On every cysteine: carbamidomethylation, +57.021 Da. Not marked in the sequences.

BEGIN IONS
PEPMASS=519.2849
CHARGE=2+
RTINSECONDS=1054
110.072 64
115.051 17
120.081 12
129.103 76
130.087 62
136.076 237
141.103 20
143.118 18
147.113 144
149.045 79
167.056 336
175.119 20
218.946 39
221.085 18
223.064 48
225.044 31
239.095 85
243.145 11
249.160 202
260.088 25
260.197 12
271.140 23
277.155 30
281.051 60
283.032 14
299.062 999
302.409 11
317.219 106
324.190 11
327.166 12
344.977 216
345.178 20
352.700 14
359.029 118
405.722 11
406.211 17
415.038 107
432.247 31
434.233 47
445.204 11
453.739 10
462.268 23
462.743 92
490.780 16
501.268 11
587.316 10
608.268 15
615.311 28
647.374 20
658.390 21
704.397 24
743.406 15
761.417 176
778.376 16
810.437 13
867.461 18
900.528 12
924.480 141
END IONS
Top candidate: IYK(+114.04)SDGIK (firm, 99%)
Modifications: a diglycine remnant of ubiquitin on K3
Chemical formula: C46H76N12O15
Calculated mass: 1036.5553 Da
Share of listed intensity explained: 35%
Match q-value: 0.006
From protein: ADP/ATP translocase 2 (SLC25A5, P05141)
Protein positions: 164-171
Organism: Homo sapiens
Identified fragments: y1-H2O 129.103, y1-NH3 130.087, imm. Y 136.076, y1 147.113, a2 249.160, int SDG 260.088, y2 260.197, b2 277.155, y3 317.219, y4 432.247, int K(+114.04)SD 445.204, y7-H2O^2 453.739, y7^2 462.743, y5-H2O 501.268, int YK(+114.04)SD 608.268, y6-H2O 743.406, y6 761.417, b6 778.376, y7 924.480

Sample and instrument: Origin (species): Homo sapiens. Sample details: strain: U2OS; material: cells; treatment: MG132 (proteasome inhibitor); dose: 10 µM; time: 4 h; medium: DMEM with 10% fetal bovine serum; extract: diGly (K-ε-GG) antibody enrichment; fraction: pool P1. Cleavage enzyme: trypsin. Instrument: Q Exactive; fragmentation: HCD.